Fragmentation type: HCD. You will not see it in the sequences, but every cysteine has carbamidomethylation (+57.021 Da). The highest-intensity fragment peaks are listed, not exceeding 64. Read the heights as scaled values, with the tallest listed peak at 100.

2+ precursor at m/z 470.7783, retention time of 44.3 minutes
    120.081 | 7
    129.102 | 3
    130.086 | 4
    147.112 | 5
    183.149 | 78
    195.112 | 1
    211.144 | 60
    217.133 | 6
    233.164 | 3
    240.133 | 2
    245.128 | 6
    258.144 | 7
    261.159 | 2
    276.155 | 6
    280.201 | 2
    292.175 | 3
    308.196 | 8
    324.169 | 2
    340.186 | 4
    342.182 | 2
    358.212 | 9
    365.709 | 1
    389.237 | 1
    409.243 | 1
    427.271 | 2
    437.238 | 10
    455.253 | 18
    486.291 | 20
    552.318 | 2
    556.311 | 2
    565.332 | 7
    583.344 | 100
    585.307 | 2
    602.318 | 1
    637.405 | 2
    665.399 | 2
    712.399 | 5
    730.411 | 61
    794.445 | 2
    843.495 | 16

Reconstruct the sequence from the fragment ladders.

Precursor neutral mass is 939.542 Da (m/z 470.7783, charge state 2+).

Series: y; read from: C-terminus; start: water plus a proton (19.018):
y1 147.112: +128.094 = K
y2 276.155: +129.043 = E
y3 389.237: +113.082 = L/I
y4 486.291: +97.054 = P
y5 583.344: +97.053 = P
y6 730.411: +147.067 = F
y7 843.495: +113.084 = L/I
Step from the last y ion to MH+: 97.05 = P

b-ion series, N-terminus onward, starting at 1.007 (a proton):
b2 211.144: +210.137 = a mass that would fit L/I + P
b3 358.212: +147.068 = F
b5 552.318: +194.106 = perhaps P + P
b6 665.399: +113.081 = L/I
b7 794.445: +129.046 = E
Step from the final b ion to the whole peptide (MH+ - H2O): 128.09 = K

Result: PLFPPIEK, 939.543 Da (calculated). Caveat: nothing in these steps tells L from I.

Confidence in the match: 99%
Fragment annotation: y1 (147.112); y2 (276.155); y3 (389.237); y4 (486.291); y5 (583.344); y5²⁺ (292.175); y6 (730.411); y6²⁺ (365.709); y7 (843.495); b2 (211.144); b3 (358.212); b5 (552.318); b6 (665.399); b7 (794.445); y1-H2O (129.102); y1-NH3 (130.086); y2-H2O (258.144); y5-H2O (565.332); y6-H2O (712.399); a2 (183.149); a6 (637.405); int PP (195.112); int FP-CO (217.133); int LF-CO (233.164); int FP (245.128); int LF (261.159); int PPI (308.196); int PIE (340.186); int FPP (342.182); int PPIE (437.238); immonium F (120.081)